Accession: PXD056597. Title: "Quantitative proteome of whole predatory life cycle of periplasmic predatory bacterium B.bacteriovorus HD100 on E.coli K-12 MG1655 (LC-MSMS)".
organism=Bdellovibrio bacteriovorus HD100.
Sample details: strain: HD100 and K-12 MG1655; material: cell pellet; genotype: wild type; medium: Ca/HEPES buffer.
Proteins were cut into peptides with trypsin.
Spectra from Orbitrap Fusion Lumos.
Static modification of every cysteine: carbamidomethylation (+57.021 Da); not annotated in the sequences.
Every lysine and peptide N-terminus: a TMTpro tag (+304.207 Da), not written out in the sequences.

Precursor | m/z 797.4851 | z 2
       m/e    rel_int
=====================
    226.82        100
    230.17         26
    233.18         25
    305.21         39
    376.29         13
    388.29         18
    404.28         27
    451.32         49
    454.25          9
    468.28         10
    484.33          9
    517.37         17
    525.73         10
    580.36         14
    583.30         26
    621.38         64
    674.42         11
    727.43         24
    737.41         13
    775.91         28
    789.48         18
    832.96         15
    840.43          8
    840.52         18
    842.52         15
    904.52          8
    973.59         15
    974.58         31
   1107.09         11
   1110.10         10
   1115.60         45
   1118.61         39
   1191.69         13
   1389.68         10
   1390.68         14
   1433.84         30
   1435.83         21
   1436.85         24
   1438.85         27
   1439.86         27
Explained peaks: 484.33 [y4]; 621.38 [y5]; 404.28 [b1]; 517.37 [b2]; 973.59 [b6]; 376.29 [a1]; 305.21 [whole tag]
Best hit: VLIIDDHPIVR 0.90
PTMs: only the fixed ones
Explained intensity: 20%
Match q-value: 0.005
From protein: Two-component response regulator (Bd2139, Q6ML78)
Protein positions: 6-16
Measured neutral mass: 1592.956 Da